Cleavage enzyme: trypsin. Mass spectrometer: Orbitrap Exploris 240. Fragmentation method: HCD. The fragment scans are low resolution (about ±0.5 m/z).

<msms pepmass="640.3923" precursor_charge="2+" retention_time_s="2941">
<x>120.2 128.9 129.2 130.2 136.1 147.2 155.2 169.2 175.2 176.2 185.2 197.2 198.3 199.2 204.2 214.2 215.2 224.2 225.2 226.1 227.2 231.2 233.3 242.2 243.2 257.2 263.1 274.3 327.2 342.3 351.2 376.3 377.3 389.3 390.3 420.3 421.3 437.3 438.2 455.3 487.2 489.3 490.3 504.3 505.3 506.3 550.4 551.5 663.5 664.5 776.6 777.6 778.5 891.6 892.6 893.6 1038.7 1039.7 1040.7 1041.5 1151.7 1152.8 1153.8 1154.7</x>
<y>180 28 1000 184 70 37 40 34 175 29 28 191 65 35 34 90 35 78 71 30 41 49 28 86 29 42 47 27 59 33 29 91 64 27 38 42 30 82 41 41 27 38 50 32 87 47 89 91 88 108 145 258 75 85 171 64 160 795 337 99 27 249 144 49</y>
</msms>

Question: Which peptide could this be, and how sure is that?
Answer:
#1 KIFDLLLYVR [99%]

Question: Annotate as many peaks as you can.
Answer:
* 120.2 = imm F
* 136.1 = imm Y
* 175.2 = y1+
* 214.2 = a2+
* 224.2 = b2-H2O+
* 242.2 = b2+
* 257.2 = y2-NH3+
* 274.3 = y2+
* 389.3 = b3+
* 420.3 = y3-NH3+
* 437.3 = y3+
* 487.2 = b4-NH3+
* 504.3 = b4+
* 550.4 = y4+
* 663.5 = y5+
* 776.6 = y6+
* 891.6 = y7+
* 1038.7 = y8+
* 1151.7 = y9+

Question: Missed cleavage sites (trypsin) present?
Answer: 1, after K1.